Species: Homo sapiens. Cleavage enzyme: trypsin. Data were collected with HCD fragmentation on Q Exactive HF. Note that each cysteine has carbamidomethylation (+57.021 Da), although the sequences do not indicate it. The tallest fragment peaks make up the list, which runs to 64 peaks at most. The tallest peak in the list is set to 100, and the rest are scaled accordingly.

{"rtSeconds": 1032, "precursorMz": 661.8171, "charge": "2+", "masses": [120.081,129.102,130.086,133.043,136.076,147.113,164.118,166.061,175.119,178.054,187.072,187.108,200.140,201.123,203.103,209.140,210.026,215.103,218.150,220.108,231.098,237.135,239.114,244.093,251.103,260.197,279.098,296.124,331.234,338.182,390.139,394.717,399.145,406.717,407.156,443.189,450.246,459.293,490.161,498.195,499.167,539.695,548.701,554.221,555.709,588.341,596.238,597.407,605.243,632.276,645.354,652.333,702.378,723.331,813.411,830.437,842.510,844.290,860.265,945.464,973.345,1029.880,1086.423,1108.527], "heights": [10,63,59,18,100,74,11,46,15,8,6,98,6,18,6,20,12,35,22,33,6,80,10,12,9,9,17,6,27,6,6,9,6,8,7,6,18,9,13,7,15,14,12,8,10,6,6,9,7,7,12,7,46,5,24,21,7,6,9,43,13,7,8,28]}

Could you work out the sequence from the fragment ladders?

For precursor m/z 661.8171 and charge 2+: neutral mass 1321.620 Da.

The y ladder begins at 19.018 (water plus a proton) and is read from the C-terminus:
y1 147.113: +128.095 = K
y2 260.197: +113.084 = L/I
y3 331.234: +71.037 = A
y4 459.293: +128.059 = Q
y5 588.341: +129.048 = E
y6 645.354: +57.013 = G
y7 702.378: +57.024 = G
y8 830.437: +128.059 = Q
y9 945.464: +115.027 = D
y10 1108.527: +163.063 = Y
Whole peptide (MH+) minus the last y ion: 214.10 = a gap (could be D + V, in either order)

Together the steps give {214.10}YDQGGEQALK, with each open stretch written as its mass. L is written for L/I.

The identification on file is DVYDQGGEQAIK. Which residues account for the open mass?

214.10: DV, 214.095 by calculation
Calculated mass 1321.615 Da; observed 1321.620 Da.

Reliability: secure
Assignments: imm(Y) (136.076) | a2 (187.108) | y1 (147.113) | y1-H2O (129.102) | y1-NH3 (130.086) | y7 (702.378) | y9 (945.464) | b2 (215.103) | y10 (1108.527) | y3 (331.234) | y8-NH3 (813.411) | y8 (830.437) | int YD (279.098) | y6 (645.354) | int DQ (244.093) | y2 (260.197) | y4 (459.293) | int YD-CO (251.103) | y8-H2O²⁺ (406.717) | int YDQ (407.156) | int GE (187.072) | y5 (588.341)